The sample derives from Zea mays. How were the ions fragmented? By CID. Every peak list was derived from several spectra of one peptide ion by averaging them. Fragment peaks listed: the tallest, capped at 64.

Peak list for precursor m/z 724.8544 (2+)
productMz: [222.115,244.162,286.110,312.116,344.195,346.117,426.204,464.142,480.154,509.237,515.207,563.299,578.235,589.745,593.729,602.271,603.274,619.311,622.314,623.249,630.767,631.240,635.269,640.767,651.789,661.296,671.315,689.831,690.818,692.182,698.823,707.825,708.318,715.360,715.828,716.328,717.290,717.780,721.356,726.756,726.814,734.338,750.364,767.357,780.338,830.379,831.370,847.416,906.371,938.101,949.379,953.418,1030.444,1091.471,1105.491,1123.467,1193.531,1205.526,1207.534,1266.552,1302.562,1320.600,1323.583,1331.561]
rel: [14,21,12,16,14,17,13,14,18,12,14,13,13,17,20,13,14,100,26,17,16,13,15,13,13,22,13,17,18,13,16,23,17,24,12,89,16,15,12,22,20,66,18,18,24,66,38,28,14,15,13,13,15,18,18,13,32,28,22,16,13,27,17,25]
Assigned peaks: y2 +PK = 244.162, y6 = 619.311, y7 +D = 734.338, y8 +L = 847.416, y10 +EE = 1105.491, y12 +QS = 1320.600, b3 +KQS = 344.195, b5 +EE = 602.271, b6 +L = 715.360, b7 +D = 830.379, b10 +GFG = 1091.471, b11 +N = 1205.526, b11++ = 603.274, b12 +P = 1302.562, b12++ = 651.789, y7-NH3 = 717.290, b9-NH3++ = 509.237, prec-H2O++ = 715.828, prec-NH3++ = 716.328, internal-SEE = 346.117, b7 M+1 = 831.370
Peptide candidates: {"KQSEELDGFGNPK": 0.99}
Order taken from the database: Q2-S3, G8-G10